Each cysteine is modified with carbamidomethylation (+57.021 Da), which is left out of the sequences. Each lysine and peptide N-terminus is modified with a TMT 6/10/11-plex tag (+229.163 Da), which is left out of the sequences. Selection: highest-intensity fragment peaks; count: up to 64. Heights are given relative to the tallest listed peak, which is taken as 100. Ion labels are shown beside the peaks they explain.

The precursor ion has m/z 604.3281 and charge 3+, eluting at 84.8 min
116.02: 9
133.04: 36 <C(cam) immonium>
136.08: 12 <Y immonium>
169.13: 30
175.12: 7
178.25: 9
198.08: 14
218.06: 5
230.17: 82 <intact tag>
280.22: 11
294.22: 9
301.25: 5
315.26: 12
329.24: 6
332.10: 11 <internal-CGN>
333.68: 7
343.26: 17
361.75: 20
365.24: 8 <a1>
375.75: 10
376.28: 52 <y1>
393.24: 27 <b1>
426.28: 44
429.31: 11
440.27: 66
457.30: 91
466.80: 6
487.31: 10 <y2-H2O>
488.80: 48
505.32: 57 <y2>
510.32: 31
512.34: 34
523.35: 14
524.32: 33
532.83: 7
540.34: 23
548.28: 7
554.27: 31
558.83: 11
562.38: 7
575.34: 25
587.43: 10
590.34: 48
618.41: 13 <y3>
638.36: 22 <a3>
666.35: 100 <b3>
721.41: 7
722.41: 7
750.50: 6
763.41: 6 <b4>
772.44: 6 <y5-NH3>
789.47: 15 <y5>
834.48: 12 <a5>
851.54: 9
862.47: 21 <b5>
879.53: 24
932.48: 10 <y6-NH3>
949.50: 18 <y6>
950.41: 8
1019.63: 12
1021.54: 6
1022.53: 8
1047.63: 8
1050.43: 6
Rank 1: YLCPVCGNIEK
Chance of being right: 99%
Molecular formula: C74[13C]8H133N17[15N]2O22S2; Error: +5.6 ppm; Explained intensity: 39%; Bond coverage: 8 of 10; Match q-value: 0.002; From protein: Rubrerythrin (Dhaf_2295, B8FT92); Location: 135-145; Protein's organism: Desulfitobacterium hafniense; Residues the ladder does not order: L2-C3, G7-N8

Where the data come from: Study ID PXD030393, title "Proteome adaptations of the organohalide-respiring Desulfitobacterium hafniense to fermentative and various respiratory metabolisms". The sample was sourced from Desulfitobacterium hafniense DCB-2. Cleavage enzyme: trypsin. Instrument = Orbitrap Fusion Lumos; fragmentation = HCD.